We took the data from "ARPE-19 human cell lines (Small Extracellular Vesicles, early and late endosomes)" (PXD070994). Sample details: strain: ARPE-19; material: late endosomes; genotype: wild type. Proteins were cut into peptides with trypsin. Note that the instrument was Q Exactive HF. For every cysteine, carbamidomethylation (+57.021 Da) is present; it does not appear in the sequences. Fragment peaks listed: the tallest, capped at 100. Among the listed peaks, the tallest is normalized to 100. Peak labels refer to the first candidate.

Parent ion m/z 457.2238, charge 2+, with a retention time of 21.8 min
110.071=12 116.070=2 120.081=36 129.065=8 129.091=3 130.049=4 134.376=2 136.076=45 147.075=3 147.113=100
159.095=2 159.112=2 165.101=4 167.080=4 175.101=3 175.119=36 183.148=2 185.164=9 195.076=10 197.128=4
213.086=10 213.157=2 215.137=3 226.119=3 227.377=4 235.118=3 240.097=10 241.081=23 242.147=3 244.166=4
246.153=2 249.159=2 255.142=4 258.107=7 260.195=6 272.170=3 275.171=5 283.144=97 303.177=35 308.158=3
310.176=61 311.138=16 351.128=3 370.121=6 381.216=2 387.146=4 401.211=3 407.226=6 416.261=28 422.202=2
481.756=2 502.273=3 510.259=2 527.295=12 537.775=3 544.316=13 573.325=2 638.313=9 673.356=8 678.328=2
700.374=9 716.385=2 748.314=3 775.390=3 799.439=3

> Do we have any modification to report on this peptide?
Yes. Present: cyclisation to pyroglutamate on the N-terminus.

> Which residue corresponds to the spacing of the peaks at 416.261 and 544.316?
Delta = 128.055; match: glutamine (Q) (residue mass 128.059).

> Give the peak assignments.
175.119 y1+; 303.177 y2+; 416.261 y3+; 544.316 y4+; 673.356 y5+; 241.081 b2+; 370.121 b3+; 527.295 y4-NH3+; 213.086 a2+

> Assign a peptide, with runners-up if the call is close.
(pyro)-QEEQLQR (firm, 98%)

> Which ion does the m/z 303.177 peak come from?
For m/z 303.177, the assignment is y2+: the last 2 residues (QR), charge 1+.

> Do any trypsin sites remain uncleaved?
Count: 0.

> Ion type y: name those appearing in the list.
y1, y2, y3, y4 and y5.